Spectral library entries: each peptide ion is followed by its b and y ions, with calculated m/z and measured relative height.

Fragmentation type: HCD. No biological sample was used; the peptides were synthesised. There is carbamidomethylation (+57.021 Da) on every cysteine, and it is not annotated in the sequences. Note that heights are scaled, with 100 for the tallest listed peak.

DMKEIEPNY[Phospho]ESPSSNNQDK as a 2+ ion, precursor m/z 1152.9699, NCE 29
262.140	8	y2
375.170	12	b3
504.212	51	b4
617.296	52	b5
705.316	10	y6
746.339	81	b6
889.401	48	y8
976.433	35	y9
1029.936	24	y17^2
1095.456	48	y18^2
1329.507	9	b10
1416.539	23	b11
1559.601	100	y13
1688.644	22	y14

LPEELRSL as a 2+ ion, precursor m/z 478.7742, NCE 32
132.102	2	y1
211.144	3	b2
219.134	1	y2
340.187	1	b3
375.235	4	y3
413.227	6	b7^2
422.232	100	y7^2
488.319	14	y4
617.362	34	y5
746.404	59	y6
843.457	35	y7

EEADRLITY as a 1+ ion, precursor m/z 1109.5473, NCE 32
601.258	53	b5
665.398	100	y5
714.342	15	b6
827.426	9	b7
851.462	71	y7
928.473	34	b8
980.505	37	y8

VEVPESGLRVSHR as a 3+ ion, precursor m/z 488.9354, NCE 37
175.119	45	y1
229.118	60	b2
312.178	3	y2
328.187	2	b3
399.210	4	y3
456.262	31	y8^2
498.278	3	y4
520.783	13	y9^2
554.282	1	b5
569.310	100	y10^2
618.844	44	y11^2
683.365	16	y12^2

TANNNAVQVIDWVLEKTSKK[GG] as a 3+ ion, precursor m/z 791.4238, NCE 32
173.092	53	b2
261.156	37	y1
389.251	24	y2
401.178	18	b4
474.280	22	y7^2
577.330	33	y4
616.854	19	y9^2
705.425	37	y5
730.909	40	y11^2
780.443	42	y12^2
834.468	41	y6
844.473	100	y13^2
894.007	77	y14^2
929.525	62	y15^2
947.552	92	y7
986.547	34	y16^2
1043.568	67	y17^2
1046.620	41	y8
1100.590	40	y18^2
1232.700	27	y9
1347.727	43	y10
1460.811	16	y11

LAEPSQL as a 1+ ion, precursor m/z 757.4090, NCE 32
185.128	14	b2
260.160	22	y2
314.171	8	b3
347.193	16	y3
411.224	2	b4
444.245	100	y4
498.256	2	b5
573.288	6	y5
626.314	5	b6

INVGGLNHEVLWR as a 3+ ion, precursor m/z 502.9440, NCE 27
175.119	5	y1
228.134	54	b2
327.203	5	b3
361.198	4	y2
420.230	5	y6^2
474.282	6	y3
477.251	8	y7^2
533.793	4	y8^2
562.304	23	y9^2
573.351	6	y4
590.815	100	y10^2
640.349	93	y11^2
697.370	56	y12^2
702.393	7	y5
839.452	4	y6
953.495	3	y7
1180.622	3	y10